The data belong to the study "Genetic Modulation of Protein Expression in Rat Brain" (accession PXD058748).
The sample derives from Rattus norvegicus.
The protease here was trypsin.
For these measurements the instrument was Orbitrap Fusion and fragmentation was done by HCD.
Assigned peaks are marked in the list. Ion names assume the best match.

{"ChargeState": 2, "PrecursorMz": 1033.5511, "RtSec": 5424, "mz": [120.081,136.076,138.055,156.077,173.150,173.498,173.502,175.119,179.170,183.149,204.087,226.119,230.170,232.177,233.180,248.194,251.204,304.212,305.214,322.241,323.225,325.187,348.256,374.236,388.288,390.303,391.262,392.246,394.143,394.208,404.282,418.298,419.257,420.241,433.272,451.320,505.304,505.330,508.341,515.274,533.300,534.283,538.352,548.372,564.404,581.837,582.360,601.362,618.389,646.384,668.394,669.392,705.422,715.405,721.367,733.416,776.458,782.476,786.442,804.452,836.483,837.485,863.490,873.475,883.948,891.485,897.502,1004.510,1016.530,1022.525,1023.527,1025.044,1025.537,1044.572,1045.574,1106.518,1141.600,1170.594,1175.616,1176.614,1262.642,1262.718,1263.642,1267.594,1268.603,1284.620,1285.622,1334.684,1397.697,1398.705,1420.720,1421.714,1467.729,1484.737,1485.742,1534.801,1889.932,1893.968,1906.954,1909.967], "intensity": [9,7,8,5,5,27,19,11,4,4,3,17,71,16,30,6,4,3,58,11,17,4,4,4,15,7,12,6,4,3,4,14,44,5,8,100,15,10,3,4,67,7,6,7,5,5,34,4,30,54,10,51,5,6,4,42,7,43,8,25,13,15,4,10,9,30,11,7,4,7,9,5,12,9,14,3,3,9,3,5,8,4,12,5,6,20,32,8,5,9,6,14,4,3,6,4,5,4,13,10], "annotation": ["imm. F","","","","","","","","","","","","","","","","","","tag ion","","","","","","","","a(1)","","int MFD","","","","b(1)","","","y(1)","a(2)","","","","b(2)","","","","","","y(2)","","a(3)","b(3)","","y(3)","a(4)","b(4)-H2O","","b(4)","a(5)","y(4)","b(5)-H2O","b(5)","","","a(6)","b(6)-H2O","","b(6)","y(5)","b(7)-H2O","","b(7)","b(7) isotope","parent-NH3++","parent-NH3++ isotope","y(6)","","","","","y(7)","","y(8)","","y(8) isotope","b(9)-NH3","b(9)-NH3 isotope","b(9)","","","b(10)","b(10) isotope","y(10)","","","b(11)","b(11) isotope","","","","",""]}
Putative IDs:
- (+304.21)-NNLSASMFDLSMK(+304.21) (very high)
Modifications: a TMTpro tag on the N-terminus and a TMTpro tag on K13
Molecular formula: C77[13C]14H150N18[15N]4O27S2
Matched intensity: 58%
From protein: Rab11 family-interacting protein 5 (Rab11fip5, A0A0G2K1W1)
Residues: 171-183
Precursor neutral mass: 2065.088 Da